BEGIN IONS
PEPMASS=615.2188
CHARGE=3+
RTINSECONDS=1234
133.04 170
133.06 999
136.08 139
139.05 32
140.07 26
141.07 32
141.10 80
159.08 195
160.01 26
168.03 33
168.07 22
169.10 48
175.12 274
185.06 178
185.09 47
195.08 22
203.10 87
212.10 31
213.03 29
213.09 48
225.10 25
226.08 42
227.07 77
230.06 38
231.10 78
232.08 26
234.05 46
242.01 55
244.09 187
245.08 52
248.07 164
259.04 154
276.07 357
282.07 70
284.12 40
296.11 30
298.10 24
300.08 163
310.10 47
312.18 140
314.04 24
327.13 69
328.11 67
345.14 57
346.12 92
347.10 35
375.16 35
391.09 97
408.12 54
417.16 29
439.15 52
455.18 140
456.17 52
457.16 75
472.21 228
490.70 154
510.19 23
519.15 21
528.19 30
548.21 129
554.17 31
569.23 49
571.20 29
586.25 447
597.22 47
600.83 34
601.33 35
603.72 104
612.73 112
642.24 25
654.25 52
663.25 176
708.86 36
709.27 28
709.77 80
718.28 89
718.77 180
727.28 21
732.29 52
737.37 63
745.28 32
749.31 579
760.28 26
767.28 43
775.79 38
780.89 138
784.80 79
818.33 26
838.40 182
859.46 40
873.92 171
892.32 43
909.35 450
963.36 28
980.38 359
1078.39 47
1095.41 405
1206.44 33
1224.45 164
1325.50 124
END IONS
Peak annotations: -
Peptide call: unknown
Neutral mass: 1842.635 Da

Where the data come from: This one is from Sparus aurata. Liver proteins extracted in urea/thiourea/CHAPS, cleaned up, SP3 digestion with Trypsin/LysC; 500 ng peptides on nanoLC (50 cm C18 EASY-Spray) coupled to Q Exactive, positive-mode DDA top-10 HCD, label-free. Sample conditions: material: liver; trial: net handling; time: 45 days. The peptides come from proteins digested with trypsin. Instrument of acquisition: Q Exactive.